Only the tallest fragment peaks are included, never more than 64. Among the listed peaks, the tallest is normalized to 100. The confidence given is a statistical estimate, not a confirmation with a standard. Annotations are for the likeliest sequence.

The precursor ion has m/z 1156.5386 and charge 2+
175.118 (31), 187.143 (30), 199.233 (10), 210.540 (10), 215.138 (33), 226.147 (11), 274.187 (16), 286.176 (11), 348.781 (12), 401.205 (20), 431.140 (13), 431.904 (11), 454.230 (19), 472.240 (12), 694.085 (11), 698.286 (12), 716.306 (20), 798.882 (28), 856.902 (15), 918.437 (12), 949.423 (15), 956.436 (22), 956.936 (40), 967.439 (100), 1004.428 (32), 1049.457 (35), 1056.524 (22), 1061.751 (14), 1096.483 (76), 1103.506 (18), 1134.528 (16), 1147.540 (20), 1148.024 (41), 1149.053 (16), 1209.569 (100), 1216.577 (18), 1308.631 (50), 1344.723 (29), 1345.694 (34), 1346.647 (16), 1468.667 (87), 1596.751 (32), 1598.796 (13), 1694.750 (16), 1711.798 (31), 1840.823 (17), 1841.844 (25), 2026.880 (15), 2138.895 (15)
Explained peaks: 175.118 = y1+ +R | 274.187 = y2+ +V | 967.439 = y8+ | 1096.483 = y9+ +E | 1209.569 = y10+ +I | 1308.631 = y11+ +V | 1468.667 = y12+ +C(+57.02) | 1596.751 = y13+ +K | 798.882 = y13++ | 1711.798 = y14+ +D | 1840.823 = y15+ +E | 956.436 = y16++ +A | 2026.880 = y17+ +D | 1049.457 = y18++ +A | 215.138 = b2+ +TL | 286.176 = b3+ +A | 401.205 = b4+ +D | 472.240 = b5+ +A | 716.306 = b7+ +ED | 1004.428 = b9+ +KC(+57.02) | 1103.506 = b10+ +V | 1216.577 = b11+ +I | 949.423 = y8-H2O+ | 1694.750 = y14-NH3+ | 454.230 = b5-H2O+ | 698.286 = b7-H2O+ | 187.143 = a2+ | 1147.540 = prec-H2O++ | 1148.024 = prec-NH3++ | 431.140 = DAED internal | 956.936 = y16++ iso1
Interpretation: TLADAEDKC(+57.02)VIEGNNC(+57.02)TFVR
Posterior probability: 0.99
Could also be: none
Chemical formula: C95H154N28O35S2
Calculated monoisotopic mass: 2311.0573 Da
Explained intensity: 78%
Backbone bonds with an ion: 13 of 19
Source protein: Poly(A) RNA polymerase, mitochondrial (MTPAP, Q9NVV4)
Observed mass: 2311.063 Da
Residues whose order the peaks leave open: T1-L2, G13-F18

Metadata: Species in the dataset: Homo sapiens and Mus musculus. Proteins were subjected to digestion with trypsin. Mass spectrometer: Q Exactive.